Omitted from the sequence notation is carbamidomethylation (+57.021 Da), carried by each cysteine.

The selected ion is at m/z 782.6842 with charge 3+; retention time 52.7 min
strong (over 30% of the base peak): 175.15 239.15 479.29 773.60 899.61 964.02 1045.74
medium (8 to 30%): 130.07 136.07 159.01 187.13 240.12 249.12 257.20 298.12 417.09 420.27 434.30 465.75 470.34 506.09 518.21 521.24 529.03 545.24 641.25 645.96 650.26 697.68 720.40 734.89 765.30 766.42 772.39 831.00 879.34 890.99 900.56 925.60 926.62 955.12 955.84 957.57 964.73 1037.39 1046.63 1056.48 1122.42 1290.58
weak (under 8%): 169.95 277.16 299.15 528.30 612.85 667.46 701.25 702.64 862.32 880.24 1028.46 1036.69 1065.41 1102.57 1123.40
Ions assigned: y1 +R 175.15, y4 +GSD 434.30, y5 +S 521.24, y6 +E 650.26, y7 +D 765.30, y8 +N 879.34, y9 +W 1065.41, y10 +G 1122.42, y12 +PA 1290.58, y12^2+ 645.96, y14^2+ +RV 773.60, y15^2+ +D 831.00, y16^2+ +H 899.61, y17^2+ +E 964.02, y18^2+ +Y 1045.74, b2 +[Acetyl]-TI 257.20, b3 +Y 420.27, b7^2+ 479.29, b8 +V 1056.48, b8^2+ 529.03, b10^2+ +PA 612.85, b11^2+ +G 641.25, y4-NH3 417.09, y8-NH3 862.32, y17-H2O^2+ 955.12, y18-H2O^2+ 1036.69, b2-H2O 239.15, a8 1028.46, Y immonium 136.07, W immonium 159.01, y7 iso1 766.42, y8 iso1 880.24, y10 iso1 1123.40
Shortlist: {"[Acetyl]-TIYEHDRVPAGWNDESGSDR": 0.99}
PTMs: acetylation on the N-terminus
Elemental formula: C99H144N30O37
Theoretical neutral mass: 2345.0309 Da
Mass error: -0.0 ppm

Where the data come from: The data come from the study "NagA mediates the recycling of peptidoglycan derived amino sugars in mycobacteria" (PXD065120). Origin (species): Mycolicibacterium smegmatis. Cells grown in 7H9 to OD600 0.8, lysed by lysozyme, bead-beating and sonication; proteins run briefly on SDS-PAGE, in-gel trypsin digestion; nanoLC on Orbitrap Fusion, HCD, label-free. Experimental condition: material: whole cells; medium: Middlebrook 7H9; time: mid-exponential phase (OD600 0.8); genotype: nagA deletion mutant. The digesting enzyme was trypsin. The instrument in this experiment was Orbitrap Fusion. Fragment tolerance: 0.5 m/z.